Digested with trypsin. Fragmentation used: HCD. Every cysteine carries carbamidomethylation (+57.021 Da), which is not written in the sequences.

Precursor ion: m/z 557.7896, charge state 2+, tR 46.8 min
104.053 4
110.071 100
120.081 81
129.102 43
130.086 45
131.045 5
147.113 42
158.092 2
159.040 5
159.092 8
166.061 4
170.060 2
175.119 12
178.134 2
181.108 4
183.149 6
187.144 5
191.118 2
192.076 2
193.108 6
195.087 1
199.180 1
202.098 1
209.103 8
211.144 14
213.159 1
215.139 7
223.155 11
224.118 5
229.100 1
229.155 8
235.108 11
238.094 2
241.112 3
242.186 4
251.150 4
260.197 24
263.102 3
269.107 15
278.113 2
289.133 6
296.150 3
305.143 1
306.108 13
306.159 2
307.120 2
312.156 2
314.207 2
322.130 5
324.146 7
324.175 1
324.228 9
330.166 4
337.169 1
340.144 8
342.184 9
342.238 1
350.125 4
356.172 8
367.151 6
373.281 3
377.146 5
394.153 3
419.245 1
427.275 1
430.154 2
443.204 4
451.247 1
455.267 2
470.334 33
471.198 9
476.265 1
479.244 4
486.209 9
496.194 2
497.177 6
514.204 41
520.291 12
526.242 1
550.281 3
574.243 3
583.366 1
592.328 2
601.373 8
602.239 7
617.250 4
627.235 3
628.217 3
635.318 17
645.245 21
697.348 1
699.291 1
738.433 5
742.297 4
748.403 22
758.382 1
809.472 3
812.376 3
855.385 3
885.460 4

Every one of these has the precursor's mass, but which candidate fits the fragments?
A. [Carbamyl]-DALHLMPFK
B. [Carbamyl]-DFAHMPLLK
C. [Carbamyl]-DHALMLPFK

B
b and y ions with a match: 2 for A, 14 for B and 2 for C.

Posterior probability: 99%
Annotated peaks: M immonium = 104.053; H immonium = 110.071; F immonium = 120.081; y1-18 = 129.102; y1-17 = 130.086; a1 = 131.045; y1 = 147.113; b1 = 159.040; int AH-28 = 181.108; int PL-28 = 183.149; int AH = 209.103; int PL = 211.144; int MP = 229.100; int HM-28 = 241.112; y2-18 = 242.186; y2 = 260.197; int HM = 269.107; a2 = 278.113; b2 = 306.108; int PLL = 324.228; int AHM = 340.144; int MPL = 342.184; int FAH = 356.172; y3 = 373.281; b3 = 377.146; int MPLL = 455.267; y4 = 470.334; int HMPL = 479.244; a4 = 486.209; b4-18 = 496.194; b4 = 514.204; y5 = 601.373; a5 = 617.250; b5-18 = 627.235; b5 = 645.245; y6 = 738.433; b6 = 742.297; y7 = 809.472; b7 = 855.385